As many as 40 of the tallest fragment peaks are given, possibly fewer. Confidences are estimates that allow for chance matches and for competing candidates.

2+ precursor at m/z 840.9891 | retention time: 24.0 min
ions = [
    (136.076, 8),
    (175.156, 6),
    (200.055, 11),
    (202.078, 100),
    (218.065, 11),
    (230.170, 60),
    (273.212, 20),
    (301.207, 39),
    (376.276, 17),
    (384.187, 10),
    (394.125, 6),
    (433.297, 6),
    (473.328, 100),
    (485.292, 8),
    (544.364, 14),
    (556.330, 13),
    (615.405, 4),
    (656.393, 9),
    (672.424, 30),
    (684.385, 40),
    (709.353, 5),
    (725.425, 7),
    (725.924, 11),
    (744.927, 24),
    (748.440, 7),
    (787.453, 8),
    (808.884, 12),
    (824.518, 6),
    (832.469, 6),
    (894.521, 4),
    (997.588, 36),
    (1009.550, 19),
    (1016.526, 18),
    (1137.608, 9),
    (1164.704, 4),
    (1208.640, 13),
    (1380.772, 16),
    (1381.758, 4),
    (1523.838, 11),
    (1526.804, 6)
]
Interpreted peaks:
| m/z | ion |
|---|---|
| 376.276 | y1+ |
| 473.328 | y2+ |
| 544.364 | y3+ |
| 615.405 | y4+ |
| 672.424 | y5+ |
| 787.453 | y6+ |
| 997.588 | y8+ |
| 1380.772 | y12+ |
| 301.207 | b1+ |
| 485.292 | b3+ |
| 556.330 | b4+ |
| 684.385 | b5+ |
| 894.521 | b7+ |
| 1009.550 | b8+ |
| 1137.608 | b10+ |
| 1208.640 | b11+ |
| 273.212 | a1+ |
| 656.393 | a5+ |
| 832.469 | precursor-NH3++ |
| 384.187 | int(PSAQ) |
| 230.170 | intact tag |
ID: [+229.1629]-APSAQPLDGAAPK[+229.1629]
Confidence: 0.99
Molecular formula: C69[13C]8H127N17[15N]2O22
Precursor mass error: +1.4 ppm
Share of listed intensity explained: 64%
Cleavages seen: 10 of 12
Protein: Cytochrome C biogenesis protein CcsB (EU348_22100, A0A411DTT0)
Neutral mass: 1679.964 Da
Stretches of unproven order: P2-S3, P6-L7

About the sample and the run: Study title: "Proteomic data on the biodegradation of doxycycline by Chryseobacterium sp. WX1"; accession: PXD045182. The sample comes from Chryseobacterium sp. P567. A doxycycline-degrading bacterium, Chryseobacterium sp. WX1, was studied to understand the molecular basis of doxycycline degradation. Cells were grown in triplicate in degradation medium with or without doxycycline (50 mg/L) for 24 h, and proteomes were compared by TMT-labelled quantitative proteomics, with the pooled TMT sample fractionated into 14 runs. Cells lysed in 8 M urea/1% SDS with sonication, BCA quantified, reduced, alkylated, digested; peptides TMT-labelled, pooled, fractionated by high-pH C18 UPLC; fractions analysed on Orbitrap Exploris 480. Conditions of this sample: strain: WX1; material: cells; time: 24 h; medium: doxycycline degradation medium. Enzyme: trypsin. Fragmentation by HCD; spectra measured on Orbitrap Exploris 480.